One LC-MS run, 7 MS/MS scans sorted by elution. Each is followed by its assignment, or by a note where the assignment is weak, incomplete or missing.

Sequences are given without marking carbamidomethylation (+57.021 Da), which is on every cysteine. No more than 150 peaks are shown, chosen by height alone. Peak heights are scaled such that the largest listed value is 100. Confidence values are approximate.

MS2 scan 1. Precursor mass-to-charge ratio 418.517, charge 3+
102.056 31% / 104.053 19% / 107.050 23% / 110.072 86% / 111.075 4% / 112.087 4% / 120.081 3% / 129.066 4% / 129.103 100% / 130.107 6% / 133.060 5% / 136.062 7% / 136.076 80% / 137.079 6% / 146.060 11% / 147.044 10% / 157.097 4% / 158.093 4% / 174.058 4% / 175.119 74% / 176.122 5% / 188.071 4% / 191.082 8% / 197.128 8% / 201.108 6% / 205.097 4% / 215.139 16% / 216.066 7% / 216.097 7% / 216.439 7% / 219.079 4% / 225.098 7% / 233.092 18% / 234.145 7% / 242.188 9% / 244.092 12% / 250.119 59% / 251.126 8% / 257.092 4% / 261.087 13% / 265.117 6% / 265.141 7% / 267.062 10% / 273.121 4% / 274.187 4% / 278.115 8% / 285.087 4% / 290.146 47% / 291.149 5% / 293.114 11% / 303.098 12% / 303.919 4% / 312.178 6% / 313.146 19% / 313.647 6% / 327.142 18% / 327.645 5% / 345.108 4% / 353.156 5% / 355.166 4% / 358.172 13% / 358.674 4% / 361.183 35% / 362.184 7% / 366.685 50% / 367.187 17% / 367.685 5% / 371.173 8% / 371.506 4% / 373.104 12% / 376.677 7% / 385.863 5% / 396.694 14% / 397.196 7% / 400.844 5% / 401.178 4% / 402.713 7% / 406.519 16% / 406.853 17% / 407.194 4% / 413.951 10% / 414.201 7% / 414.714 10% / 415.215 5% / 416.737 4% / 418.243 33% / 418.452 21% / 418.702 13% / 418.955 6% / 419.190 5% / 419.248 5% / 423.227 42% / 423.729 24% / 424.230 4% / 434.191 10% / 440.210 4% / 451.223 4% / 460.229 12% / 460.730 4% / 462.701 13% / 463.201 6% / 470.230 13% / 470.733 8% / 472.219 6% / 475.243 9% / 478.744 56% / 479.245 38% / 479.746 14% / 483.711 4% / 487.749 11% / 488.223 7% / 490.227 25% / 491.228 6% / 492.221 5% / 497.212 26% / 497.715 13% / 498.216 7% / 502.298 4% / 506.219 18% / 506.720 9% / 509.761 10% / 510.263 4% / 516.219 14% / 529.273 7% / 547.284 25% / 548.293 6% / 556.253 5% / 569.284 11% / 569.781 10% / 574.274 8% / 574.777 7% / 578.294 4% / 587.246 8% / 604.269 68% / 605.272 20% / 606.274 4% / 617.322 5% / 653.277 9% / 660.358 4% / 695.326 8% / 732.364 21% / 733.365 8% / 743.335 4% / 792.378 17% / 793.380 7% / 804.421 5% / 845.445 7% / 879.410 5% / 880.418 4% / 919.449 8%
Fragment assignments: y1 +R at 175.119; y2 +H at 312.178; y3 +Y at 475.243; y5 +GY at 695.326; y6 +P at 792.378; y6²⁺ at 396.694; y7 +S at 879.410; y7²⁺ at 440.210; y1-NH3 at 158.093; a2 at 219.079; imm M at 104.053; imm H at 110.072; imm R-NH3 at 112.087; imm Y at 136.076; imm H 13C at 111.075; imm Y 13C at 137.079; y1 13C at 176.122; y6²⁺ 13C at 397.196; y6 13C at 793.380; y7 13C at 880.418
Best candidate: MDQSPGYYHR
Chance of being right: 99%
Other possibilities: -
Mods: none
Explained intensity: 19%
Probably co-isolated: HSQYHVDGSLEKDR (4+), giving b2 at 225.098; y2 at 290.146; b3 at 353.156; y3 at 418.243; b4 at 516.219; y4 at 547.284; b5 at 653.277; y7 at 804.421; y8 at 919.449

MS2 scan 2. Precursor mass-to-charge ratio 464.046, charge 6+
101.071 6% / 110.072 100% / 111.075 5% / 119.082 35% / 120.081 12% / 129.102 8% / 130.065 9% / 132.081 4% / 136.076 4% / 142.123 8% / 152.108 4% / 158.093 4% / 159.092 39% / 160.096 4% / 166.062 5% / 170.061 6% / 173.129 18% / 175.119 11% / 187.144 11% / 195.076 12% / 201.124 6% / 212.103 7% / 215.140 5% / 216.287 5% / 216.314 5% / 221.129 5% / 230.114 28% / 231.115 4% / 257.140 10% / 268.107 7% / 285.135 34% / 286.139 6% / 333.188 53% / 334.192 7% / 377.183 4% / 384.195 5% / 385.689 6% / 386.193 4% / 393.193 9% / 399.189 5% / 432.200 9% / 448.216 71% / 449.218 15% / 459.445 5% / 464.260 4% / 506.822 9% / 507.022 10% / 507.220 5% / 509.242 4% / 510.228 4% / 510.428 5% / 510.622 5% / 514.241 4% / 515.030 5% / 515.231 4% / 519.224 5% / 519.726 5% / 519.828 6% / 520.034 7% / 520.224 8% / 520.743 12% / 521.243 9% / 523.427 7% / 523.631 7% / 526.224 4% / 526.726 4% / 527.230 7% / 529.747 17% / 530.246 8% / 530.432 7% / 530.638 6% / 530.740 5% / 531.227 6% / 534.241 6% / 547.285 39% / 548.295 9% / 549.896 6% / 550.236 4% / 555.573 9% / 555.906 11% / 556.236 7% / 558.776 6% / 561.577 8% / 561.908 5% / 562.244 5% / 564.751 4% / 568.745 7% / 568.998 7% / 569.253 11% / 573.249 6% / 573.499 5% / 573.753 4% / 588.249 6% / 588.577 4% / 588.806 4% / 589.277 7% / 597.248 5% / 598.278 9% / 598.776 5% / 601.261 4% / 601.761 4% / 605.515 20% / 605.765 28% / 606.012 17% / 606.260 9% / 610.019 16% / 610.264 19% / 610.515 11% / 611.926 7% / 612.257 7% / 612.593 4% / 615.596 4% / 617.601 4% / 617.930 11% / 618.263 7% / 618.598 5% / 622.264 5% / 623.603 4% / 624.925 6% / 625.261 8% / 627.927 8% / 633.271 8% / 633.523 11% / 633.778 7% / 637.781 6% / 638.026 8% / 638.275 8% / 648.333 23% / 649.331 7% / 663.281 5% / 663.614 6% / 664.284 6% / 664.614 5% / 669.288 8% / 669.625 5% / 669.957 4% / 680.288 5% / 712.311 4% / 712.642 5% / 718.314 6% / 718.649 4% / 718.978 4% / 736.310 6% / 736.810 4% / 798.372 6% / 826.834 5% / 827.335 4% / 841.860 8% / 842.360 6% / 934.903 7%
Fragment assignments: y1 +R at 175.119; y3 +GT at 333.188; y4 +D at 448.216; y5 +V at 547.285; y6 +T at 648.333; y10²⁺ at 529.747; y11²⁺ +H at 598.278; y11³⁺ at 399.189; y16²⁺ at 841.860; y16³⁺ at 561.577; y17²⁺ +W at 934.903; y17³⁺ at 623.603; y18³⁺ +H at 669.288; y19³⁺ +F at 718.314; b2 +LT at 215.140; y1-NH3 at 158.093; y7-H2O²⁺ at 384.195; y10-H2O²⁺ at 520.743; y11-H2O²⁺ at 589.277; a2 at 187.144; int. TV-CO at 173.129; int. TV at 201.124; int. TQ-H2O at 212.103; int. TQ at 230.114; int. FH-CO at 257.140; int. FH at 285.135; int. TQF at 377.183; int. TQFH at 514.241; imm Q at 101.071; imm H at 110.072; imm F at 120.081; imm W at 159.092; imm H 13C at 111.075; imm W 13C at 160.096; int. TQ 13C at 231.115; int. FH 13C at 286.139; y3 13C at 334.192; y4 13C at 449.218; y10-H2O²⁺ 13C at 521.243; y10²⁺ 13C at 530.246; y16³⁺ 13C at 561.908; y16³⁺ 13C2 at 562.244; y11²⁺ 13C at 598.776; y6 13C at 649.331; y18³⁺ 13C at 669.625; y18³⁺ 13C2 at 669.957; y19³⁺ 13C at 718.649; y19³⁺ 13C2 at 718.978; y16²⁺ 13C at 842.360
Best candidate: LTQFHFHWGNSNDHGSEHTVDGTR
Chance of being right: 99%
Other possibilities: -
Mods: none
Explained intensity: 49%

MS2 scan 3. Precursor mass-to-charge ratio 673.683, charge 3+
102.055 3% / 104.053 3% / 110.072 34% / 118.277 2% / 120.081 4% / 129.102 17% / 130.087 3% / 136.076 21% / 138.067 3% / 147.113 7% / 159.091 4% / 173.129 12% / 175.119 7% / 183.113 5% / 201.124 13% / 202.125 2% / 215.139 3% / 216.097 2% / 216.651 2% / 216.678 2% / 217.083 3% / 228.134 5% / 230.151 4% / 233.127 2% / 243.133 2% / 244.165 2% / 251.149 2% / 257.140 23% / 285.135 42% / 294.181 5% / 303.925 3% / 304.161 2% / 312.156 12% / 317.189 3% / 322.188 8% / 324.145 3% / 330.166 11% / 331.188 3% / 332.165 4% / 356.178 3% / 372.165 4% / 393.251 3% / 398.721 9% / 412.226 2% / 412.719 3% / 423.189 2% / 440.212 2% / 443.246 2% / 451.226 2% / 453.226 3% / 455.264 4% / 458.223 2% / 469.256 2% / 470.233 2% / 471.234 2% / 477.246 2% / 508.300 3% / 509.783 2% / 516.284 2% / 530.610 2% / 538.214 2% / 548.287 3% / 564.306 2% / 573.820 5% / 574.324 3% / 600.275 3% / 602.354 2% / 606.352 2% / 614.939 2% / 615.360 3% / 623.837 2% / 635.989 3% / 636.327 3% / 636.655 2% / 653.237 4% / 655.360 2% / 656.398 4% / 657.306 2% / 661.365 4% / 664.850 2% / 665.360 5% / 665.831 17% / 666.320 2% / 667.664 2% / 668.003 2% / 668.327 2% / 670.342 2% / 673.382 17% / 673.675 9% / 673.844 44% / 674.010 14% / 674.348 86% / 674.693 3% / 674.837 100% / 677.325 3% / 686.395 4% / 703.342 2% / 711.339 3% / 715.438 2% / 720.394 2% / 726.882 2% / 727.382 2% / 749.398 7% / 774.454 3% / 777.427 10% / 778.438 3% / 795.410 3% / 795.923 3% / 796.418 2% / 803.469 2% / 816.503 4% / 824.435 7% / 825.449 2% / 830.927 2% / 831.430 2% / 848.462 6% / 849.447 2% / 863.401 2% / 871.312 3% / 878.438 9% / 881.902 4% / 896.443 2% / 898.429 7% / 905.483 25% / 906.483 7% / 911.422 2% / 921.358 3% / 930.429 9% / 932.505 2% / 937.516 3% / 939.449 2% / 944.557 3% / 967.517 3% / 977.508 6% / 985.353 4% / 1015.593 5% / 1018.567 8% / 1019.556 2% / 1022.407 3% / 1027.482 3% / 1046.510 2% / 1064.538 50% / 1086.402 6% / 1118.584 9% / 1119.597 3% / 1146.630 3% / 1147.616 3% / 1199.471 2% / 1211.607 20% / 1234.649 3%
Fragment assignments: y1 +R at 175.119; y5 at 516.284; y6 +V at 615.360; y7 +A at 686.395; y8²⁺ +H at 412.226; y10 +GS at 967.517; y13²⁺ +CVI at 670.342; y14²⁺ +L at 726.882; y15²⁺ +H at 795.410; y16²⁺ +A at 830.927; y17²⁺ +M at 896.443; y18³⁺ +N at 635.989; b2 +IN at 228.134; b8 at 939.449; b8²⁺ at 470.233; b6-NH3²⁺ at 332.165; b17-H2O²⁺ at 878.438; prec-H2O³⁺ at 667.664; imm M at 104.053; imm H at 110.072; y18³⁺ 13C at 636.327; prec-H2O³⁺ 13C at 668.003; y14²⁺ 13C at 727.382; y16²⁺ 13C at 831.430
Best candidate: INMAHLCVIGSHAVNGVAR
Chance of being right: 90%
Other possibilities: -
Mods: only the fixed ones
Explained intensity: 10%
Probably co-isolated: YHAAVLTNSAEWEAACVK (3+), giving y1 at 147.113; b3 at 372.165; y4 at 477.246; y5 at 548.287; y6 at 677.325; y7 at 863.401

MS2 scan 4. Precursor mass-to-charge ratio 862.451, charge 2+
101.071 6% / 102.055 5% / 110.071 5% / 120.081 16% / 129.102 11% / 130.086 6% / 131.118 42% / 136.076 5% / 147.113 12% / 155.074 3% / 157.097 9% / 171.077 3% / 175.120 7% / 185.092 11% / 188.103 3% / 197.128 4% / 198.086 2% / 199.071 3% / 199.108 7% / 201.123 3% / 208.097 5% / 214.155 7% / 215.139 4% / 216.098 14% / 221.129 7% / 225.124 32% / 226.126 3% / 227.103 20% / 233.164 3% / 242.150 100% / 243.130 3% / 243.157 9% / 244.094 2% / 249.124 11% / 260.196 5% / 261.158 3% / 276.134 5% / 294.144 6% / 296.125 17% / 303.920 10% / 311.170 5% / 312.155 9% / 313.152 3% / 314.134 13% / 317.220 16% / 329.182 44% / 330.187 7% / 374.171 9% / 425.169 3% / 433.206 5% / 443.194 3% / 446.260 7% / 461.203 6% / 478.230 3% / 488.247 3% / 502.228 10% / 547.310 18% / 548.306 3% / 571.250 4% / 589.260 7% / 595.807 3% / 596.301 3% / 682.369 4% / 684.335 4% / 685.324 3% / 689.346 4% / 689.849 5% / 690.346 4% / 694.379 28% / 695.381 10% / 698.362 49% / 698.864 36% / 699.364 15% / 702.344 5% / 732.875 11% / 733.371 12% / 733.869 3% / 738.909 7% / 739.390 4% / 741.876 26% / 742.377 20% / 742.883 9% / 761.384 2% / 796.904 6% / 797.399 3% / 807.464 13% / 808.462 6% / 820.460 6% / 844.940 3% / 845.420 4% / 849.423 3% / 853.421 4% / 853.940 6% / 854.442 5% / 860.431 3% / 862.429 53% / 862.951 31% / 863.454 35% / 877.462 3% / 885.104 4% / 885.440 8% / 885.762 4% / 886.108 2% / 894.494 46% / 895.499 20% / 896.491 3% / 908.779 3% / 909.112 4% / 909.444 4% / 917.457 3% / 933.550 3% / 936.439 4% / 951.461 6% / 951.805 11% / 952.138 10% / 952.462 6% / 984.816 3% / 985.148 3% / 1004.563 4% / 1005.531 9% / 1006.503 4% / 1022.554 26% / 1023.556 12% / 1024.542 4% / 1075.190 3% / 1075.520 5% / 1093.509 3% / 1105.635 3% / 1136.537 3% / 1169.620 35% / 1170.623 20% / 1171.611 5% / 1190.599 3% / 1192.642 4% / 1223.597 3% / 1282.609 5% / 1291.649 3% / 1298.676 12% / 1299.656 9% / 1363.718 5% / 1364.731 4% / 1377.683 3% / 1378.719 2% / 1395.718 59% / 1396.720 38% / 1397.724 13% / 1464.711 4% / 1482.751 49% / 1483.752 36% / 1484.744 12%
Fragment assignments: y1 +K at 147.113; y2 +L at 260.196; y3 +G at 317.220; y4 +E at 446.260; y5 +T at 547.310; y6 +F at 694.379; y7 +L at 807.464; y8 +S at 894.494; y9 +Q at 1022.554; y10 +F at 1169.620; y11 +E at 1298.676; y12 +P at 1395.718; y12²⁺ at 698.362; y13 +S at 1482.751; y13²⁺ at 741.876; b2 +LQ at 242.150; b3 +S at 329.182; b6 +PEF at 702.344; b13 at 1464.711; y1-H2O at 129.102; y1-NH3 at 130.086; y8-NH3 at 877.462; y9-NH3 at 1005.531; y12-NH3²⁺ at 689.849; y13-H2O²⁺ at 732.875; y13-NH3²⁺ at 733.371; y14-H2O²⁺ at 796.904; b2-NH3 at 225.124; b3-H2O at 311.170; b3-NH3 at 312.155; b6-H2O at 684.335; b6-NH3 at 685.324; a2 at 214.155; prec-NH3²⁺ at 853.940; int. SP-CO at 157.097; int. SP at 185.092; int. QS-CO at 188.103; int. QS-H2O at 198.086; int. PE-CO at 199.108; int. SL at 201.123; int. QS at 216.098; int. FT-CO at 221.129; int. PE at 227.103; int. LF-CO at 233.164; int. FT at 249.124; int. LF at 261.158; int. FQ at 276.134; int. SPE-H2O at 296.125; int. QSP at 313.152; int. SPE at 314.134; int. PEF at 374.171; int. SPEF at 461.203; int. PEFQ at 502.228; int. PEFQS at 589.260; imm Q at 101.071; imm E at 102.055; imm F at 120.081; b2-NH3 13C at 226.126; b3 13C at 330.187; y12-NH3²⁺ 13C at 690.346; y6 13C at 695.381; y12²⁺ 13C at 698.864; y12²⁺ 13C2 at 699.364; y13-NH3²⁺ 13C at 733.869; y13²⁺ 13C at 742.377; y13²⁺ 13C2 at 742.883; y14-H2O²⁺ 13C at 797.399; y7 13C at 808.462; prec-NH3²⁺ 13C at 854.442; y8 13C at 895.499; y9 13C at 1023.556; y10 13C at 1170.623; y12 13C at 1396.720; y12 13C2 at 1397.724; y13 13C at 1483.752; y13 13C2 at 1484.744
Best candidate: LQSPEFQSLFTEGLK
Chance of being right: 99%
Other possibilities: -
Mods: none
Explained intensity: 71%

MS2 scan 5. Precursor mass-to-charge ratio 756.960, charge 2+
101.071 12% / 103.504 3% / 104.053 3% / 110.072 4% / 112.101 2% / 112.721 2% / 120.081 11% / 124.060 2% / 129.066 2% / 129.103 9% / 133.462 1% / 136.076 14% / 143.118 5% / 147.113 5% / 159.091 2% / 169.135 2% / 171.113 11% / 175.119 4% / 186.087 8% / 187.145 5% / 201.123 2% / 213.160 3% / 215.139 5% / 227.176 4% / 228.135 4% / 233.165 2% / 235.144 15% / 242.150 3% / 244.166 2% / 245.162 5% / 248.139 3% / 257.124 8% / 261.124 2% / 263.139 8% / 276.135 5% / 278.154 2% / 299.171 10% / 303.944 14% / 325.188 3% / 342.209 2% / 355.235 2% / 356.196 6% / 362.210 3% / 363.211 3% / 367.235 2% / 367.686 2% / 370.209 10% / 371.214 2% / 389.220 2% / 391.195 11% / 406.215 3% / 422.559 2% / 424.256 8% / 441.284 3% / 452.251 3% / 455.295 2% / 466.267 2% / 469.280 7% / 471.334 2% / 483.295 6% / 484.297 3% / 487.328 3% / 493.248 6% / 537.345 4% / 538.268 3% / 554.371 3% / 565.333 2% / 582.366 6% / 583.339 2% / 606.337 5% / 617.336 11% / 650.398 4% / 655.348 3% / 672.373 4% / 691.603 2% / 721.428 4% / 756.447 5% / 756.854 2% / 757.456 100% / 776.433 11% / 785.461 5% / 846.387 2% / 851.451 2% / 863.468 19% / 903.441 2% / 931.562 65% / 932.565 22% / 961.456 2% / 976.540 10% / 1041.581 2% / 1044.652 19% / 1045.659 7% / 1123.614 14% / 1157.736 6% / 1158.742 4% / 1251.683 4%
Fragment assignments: y1 +K at 147.113; y4 +NLL at 487.328; y5 +Y at 650.398; y6 +A at 721.428; y8 +PL at 931.562; y9 +L at 1044.652; y10 +L at 1157.736; b2 +VA at 171.113; b3 +G at 228.135; b4 +Q at 356.196; b5 +L at 469.280; b6 +L at 582.366; y1-H2O at 129.103; b5-NH3 at 452.251; b6-NH3 at 565.333; b11-NH3 at 1123.614; a2 at 143.118; a5 at 441.284; a6 at 554.371; int. AGQ at 257.124; int. GQL at 299.171; int. QLL at 355.235; int. AGQL at 370.209; int. PLAYNL at 672.373; imm Q at 101.071; imm Y at 136.076; int. AGQL 13C at 371.214; y8 13C at 932.565; y9 13C at 1045.659; y10 13C at 1158.742
Best candidate: VAGQLLPLAYNLLK
Chance of being right: 99%
Other possibilities: -
Mods: none
Explained intensity: 42%

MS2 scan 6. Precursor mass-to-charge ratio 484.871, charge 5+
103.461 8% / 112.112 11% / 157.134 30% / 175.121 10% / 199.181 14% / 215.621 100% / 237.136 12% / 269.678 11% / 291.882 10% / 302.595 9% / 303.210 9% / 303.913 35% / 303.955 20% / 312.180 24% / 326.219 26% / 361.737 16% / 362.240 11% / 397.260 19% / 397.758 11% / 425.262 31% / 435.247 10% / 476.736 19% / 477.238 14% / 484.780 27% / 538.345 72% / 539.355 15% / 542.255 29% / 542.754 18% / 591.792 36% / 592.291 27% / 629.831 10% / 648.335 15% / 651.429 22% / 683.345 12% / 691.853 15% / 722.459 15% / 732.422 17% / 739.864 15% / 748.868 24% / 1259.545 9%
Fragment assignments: y1 +R at 175.121; y2 +H at 312.180; y3 +I at 425.262; y4 +L at 538.345; y4²⁺ at 269.678; y5 +I at 651.429; y5²⁺ at 326.219; y6 +A at 722.459; y6²⁺ at 361.737; y7²⁺ +A at 397.260; b8-H2O²⁺ at 476.736; b9-H2O²⁺ at 542.255; b10-H2O²⁺ at 591.792; b11-H2O²⁺ at 648.335; b12-H2O²⁺ at 691.853; b13-H2O²⁺ at 748.868; y6²⁺ 13C at 362.240; y7²⁺ 13C at 397.758; b8-H2O²⁺ 13C at 477.238; b9-H2O²⁺ 13C at 542.754; b10-H2O²⁺ 13C at 592.291
Best candidate: EINHPELHMVLSNLAAILIHR
Chance of being right: 90%
Other possibilities: -
Mods: none
Explained intensity: 56%

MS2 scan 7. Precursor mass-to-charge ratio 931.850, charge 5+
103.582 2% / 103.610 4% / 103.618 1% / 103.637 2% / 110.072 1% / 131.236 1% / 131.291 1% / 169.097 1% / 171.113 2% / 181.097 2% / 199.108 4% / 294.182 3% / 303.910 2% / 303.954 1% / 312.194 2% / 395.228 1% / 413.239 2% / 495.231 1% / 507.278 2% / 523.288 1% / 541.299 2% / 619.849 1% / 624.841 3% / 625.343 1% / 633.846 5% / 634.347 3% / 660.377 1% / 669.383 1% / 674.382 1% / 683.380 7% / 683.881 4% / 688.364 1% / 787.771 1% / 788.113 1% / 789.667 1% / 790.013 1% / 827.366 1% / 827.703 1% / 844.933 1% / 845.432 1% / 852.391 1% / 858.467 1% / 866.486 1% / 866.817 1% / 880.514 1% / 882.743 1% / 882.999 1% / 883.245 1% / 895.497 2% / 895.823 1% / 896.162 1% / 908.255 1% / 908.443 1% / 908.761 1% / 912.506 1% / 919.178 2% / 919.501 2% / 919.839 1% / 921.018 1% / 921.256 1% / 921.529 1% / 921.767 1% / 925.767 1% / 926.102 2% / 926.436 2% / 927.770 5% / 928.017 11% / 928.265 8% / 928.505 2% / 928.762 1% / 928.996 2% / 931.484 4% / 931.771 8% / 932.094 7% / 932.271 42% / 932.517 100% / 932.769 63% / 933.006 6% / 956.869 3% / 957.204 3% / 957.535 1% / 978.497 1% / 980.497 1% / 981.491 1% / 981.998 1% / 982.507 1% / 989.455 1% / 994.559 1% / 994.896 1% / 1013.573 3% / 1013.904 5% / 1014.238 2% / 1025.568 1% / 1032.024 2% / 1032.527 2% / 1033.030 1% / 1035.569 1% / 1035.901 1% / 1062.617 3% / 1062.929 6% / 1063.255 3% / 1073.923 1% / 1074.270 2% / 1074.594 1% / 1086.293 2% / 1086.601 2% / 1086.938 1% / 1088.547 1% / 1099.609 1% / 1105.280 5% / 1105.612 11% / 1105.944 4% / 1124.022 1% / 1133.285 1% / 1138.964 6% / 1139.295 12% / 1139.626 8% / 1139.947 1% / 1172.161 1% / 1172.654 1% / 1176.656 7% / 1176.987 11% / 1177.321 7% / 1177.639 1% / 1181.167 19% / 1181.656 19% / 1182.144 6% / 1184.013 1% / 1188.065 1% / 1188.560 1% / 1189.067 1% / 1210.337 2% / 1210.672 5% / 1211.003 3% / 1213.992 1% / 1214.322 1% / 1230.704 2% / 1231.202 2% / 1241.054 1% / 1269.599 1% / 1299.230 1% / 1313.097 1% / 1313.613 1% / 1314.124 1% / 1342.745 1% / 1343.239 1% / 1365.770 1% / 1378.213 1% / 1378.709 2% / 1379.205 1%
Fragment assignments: y14²⁺ at 844.933; y17²⁺ +SSV at 981.491; y18²⁺ +T at 1032.024; y18³⁺ at 688.364; y19²⁺ +L at 1088.547; b18²⁺ at 1184.013; b18³⁺ at 789.667; b19³⁺ +L at 827.366; b22³⁺ +LTS at 927.770; b2-H2O at 169.097; imm H at 110.072; b19³⁺ 13C at 827.703; y14²⁺ 13C at 845.432; y17²⁺ 13C at 981.998; y17²⁺ 13C2 at 982.507; y18²⁺ 13C at 1032.527; y18²⁺ 13C2 at 1033.030
Best candidate: SVNDLRQEECKYWHYDENLLTSSVVIVFHNEGWSTLMR
Chance of being right: 60%
Other possibilities: -

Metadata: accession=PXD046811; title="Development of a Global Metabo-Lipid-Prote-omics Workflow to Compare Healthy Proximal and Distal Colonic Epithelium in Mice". Sampled organism(s): Mus musculus. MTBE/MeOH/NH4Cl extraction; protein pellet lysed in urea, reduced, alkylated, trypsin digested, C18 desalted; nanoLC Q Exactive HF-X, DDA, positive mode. Recorded for this sample: genotype: wild type; health: healthy. Enzyme: trypsin. The mass spectrometer used was Q Exactive HF-X, with HCD as the fragmentation method.